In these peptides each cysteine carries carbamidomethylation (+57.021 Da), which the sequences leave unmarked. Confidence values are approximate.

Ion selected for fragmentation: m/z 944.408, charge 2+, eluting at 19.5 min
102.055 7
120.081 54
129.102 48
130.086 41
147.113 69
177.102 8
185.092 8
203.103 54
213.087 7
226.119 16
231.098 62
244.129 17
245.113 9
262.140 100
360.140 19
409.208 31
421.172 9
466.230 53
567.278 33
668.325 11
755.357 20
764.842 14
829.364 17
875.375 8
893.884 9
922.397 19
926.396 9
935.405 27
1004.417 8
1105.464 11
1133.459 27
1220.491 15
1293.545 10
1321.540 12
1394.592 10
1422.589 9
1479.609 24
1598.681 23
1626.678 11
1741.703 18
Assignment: TEETEEREESTTGFDK, confident
Share of listed intensity explained: 94%; Backbone bonds with an ion: 12 of 15; Taxon: Homo sapiens; Measured neutral mass: 1886.801 Da; Order not shown by the fragments: T4-R7
Marked peaks:
- immonium E, 102.06
- immonium F, 120.08
- y(1)-H2O, 129.10
- y(1)-NH3, 130.09
- y(1), 147.11
- a(2), 203.10
- b(2)-H2O, 213.09
- b(2), 231.10
- y(2)-H2O, 244.13
- y(2)-NH3, 245.11
- y(2), 262.14
- b(3), 360.14
- y(3), 409.21
- internal TGFD, 421.17
- y(4), 466.23
- y(5), 567.28
- y(6), 668.33
- y(7), 755.36
- y(13) 2+, 764.84
- y(14) 2+, 829.36
- b(7), 875.38
- y(15) 2+, 893.88
- parent-H2O 2+, 935.41
- b(8), 1004.42
- a(9), 1105.46
- b(9), 1133.46
- b(10), 1220.49
- a(11), 1293.55
- b(11), 1321.54
- a(12), 1394.59
- b(12), 1422.59
- b(13), 1479.61
- a(14), 1598.68
- b(14), 1626.68
- b(15), 1741.70

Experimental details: The analysed material came from Homo sapiens. Peptides were fragmented with HCD.